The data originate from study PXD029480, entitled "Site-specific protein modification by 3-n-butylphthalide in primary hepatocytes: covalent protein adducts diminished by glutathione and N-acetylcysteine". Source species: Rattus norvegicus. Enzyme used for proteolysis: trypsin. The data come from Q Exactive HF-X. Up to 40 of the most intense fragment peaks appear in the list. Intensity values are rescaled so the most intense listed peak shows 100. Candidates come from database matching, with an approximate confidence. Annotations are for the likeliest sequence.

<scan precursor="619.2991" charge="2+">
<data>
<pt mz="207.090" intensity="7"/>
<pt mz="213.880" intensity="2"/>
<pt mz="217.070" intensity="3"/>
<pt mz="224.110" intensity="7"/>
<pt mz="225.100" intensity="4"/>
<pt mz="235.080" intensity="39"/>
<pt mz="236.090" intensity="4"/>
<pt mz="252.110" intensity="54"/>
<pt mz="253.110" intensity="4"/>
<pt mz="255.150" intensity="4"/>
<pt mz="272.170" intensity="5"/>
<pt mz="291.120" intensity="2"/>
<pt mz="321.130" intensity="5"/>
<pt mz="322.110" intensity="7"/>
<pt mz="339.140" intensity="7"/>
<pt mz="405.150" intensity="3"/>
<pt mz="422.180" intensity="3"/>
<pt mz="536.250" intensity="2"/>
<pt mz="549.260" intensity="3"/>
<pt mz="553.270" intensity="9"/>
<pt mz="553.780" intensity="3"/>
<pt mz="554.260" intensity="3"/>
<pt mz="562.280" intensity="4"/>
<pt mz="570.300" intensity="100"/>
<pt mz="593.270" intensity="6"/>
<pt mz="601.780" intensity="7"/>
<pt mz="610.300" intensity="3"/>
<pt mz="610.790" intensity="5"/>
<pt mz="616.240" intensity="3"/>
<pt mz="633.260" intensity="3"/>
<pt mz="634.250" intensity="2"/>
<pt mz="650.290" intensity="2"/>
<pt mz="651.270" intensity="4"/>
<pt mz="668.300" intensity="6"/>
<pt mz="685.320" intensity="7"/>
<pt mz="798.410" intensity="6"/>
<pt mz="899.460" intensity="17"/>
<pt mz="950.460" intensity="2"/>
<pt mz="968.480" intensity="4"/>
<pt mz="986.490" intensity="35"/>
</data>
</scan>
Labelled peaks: 272.170: y2, 570.300: y5, 685.320: y6, 798.410: y7, 899.460: y8, 986.490: y9, 562.280: y10^2, 252.110: b2, 339.140: b3, 553.270: b5, 668.300: b6, 255.150: y2-NH3, 968.480: y9-H2O, 235.080: b2-NH3, 321.130: b3-H2O, 322.110: b3-NH3, 422.180: b4-H2O, 536.250: b5-NH3, 650.290: b6-H2O, 651.270: b6-NH3, 224.110: a2, 610.300: p-H2O^2, 610.790: p-NH3^2, 225.100: int. HS
Call: NHSTLDPNSPR [99%]
Modifications: none | Monoisotopic mass: 1236.5847 Da | Intensity explained: 86% | Neutral mass: 1236.584 Da | Cleavage: one end was not made by the enzyme | Order not fixed by the main ion series: P7-S9, P10-R11